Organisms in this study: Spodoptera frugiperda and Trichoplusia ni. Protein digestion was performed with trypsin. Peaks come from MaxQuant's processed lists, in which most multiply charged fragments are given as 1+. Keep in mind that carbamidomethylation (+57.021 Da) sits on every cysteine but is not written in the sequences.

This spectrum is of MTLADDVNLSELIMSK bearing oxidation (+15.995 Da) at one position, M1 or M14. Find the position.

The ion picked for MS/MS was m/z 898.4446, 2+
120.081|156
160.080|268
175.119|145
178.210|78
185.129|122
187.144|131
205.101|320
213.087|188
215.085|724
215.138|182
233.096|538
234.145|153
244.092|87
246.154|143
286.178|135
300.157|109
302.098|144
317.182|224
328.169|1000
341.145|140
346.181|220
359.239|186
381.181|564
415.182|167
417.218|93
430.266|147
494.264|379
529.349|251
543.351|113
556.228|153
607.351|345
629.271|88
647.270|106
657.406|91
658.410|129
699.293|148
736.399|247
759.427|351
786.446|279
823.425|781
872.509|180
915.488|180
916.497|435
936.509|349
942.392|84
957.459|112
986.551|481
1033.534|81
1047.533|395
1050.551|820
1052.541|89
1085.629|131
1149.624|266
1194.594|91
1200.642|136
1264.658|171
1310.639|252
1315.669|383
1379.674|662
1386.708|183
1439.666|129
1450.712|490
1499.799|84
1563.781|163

Position of the modification: M14. Written out: MTLADDVNLSELIM(+15.99)SK. The observation of y_7 at 823.425, y_9 at 1050.551 and y_12 at 1379.674 is consistent with M14 and inconsistent with M1.

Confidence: confident
Assigned peaks:
- LA internal, 185.129
- TL-28 internal, 187.144
- a_2, 205.101
- b_2-18, 215.085
- TL internal, 215.138
- b_2, 233.096
- y_2, 234.145
- TLA internal, 286.178
- LAD internal, 300.157
- ADD internal, 302.098
- y_3-64, 317.182
- b_3-18, 328.169
- b_3, 346.181
- y_3, 381.181
- LADD internal, 415.182
- b_4, 417.218
- y_4-64, 430.266
- y_4, 494.264
- y_5-64, 543.351
- y_5, 607.351
- b_6, 647.270
- y_6, 736.399
- y_7-64, 759.427
- y_7, 823.425
- y_8-64, 872.509
- y_8, 936.509
- y_9-64, 986.551
- y_9-17, 1033.534
- y_9, 1050.551
- y_10-64, 1085.629
- y_10, 1149.624
- y_11-64, 1200.642
- y_11, 1264.658
- y_12-64, 1315.669
- y_12, 1379.674
- y_13-64, 1386.708
- y_13, 1450.712
- y_14-64, 1499.799